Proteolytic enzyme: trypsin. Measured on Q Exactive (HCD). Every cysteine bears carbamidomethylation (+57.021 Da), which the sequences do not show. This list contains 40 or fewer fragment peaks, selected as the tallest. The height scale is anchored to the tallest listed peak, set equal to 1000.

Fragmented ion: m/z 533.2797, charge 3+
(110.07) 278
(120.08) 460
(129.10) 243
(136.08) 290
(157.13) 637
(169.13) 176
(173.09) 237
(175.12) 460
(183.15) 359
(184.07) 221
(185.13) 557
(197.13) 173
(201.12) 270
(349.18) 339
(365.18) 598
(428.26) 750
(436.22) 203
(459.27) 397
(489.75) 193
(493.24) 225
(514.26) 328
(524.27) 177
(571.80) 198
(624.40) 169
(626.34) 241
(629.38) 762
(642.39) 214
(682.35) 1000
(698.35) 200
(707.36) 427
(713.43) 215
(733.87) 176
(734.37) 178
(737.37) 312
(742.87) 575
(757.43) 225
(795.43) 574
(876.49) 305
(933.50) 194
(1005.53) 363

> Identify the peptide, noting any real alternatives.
{"IAGVN[+0.9840]HEYATIPGVR": "strong, 95%"}

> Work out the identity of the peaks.
428.26 = y4+, 157.13 = a2+, 742.87 = y14++, 185.13 = b2+, 175.12 = y1+, 707.36 = y13++, 1005.53 = y9+, 876.49 = y8+, 136.08 = immonium Y, 110.07 = immonium H, 173.09 = internal-AT, 713.43 = y7+, 642.39 = y6+, 698.35 = y13-H2O++, 571.80 = y10++, 734.37 = y14-H2O++ 13C, 733.87 = y14-H2O++

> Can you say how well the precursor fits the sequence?
By calculation the m/z is 533.2826, which means an error of -5.5 ppm.

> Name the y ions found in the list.
y1, y4, y6, y7, y8, y9, y10, y13 and y14.

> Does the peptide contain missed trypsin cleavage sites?
Missed cleavages: none.

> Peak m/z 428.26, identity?
The peak at m/z 428.26 is y4+: the last 4 residues (PGVR), charge 1+.